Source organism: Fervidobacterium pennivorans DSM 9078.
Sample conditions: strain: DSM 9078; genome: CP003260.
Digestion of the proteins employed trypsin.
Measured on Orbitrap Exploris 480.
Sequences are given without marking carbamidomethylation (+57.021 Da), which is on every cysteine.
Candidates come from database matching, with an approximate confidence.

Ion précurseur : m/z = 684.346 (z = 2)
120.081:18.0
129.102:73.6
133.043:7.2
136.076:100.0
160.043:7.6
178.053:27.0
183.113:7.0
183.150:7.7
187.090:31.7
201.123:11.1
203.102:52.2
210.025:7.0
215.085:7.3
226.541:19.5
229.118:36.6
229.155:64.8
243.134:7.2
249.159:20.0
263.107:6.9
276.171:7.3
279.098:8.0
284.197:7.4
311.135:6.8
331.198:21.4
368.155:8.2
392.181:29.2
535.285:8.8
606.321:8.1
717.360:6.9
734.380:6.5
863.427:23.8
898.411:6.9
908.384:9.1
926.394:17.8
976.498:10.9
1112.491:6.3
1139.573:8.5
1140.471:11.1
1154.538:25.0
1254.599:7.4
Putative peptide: IDYIEQAGFKPS [firm, 99%]
Modifications: none
Monoisotopic mass: 1366.6769 Da
Matched intensity: 49%
Backbone bonds with an ion: 9 of 11
Protein match: ABC-type sugar transport system, periplasmic component (Ferpe_1216, H9UCR1)
Residues: 147-158
Protein's organism: Fervidobacterium pennivorans
Neutral mass: 1366.677 Da
Fragment matches: 136.08 [Imm-Y] | 203.10 [y2] | 229.12 [b2] | 392.18 [b3] | 863.43 [y8] | 331.20 [y3] | 120.08 [Imm-F] | 201.12 [a2] | 976.50 [y9] | 535.29 [y5] | 1139.57 [y10] | 606.32 [y6] | 279.10 [internal-DY] | 1254.60 [y11] | 276.17 [internal-FK] | 243.13 [internal-IE] | 717.36 [y7-NH3] | 734.38 [y7]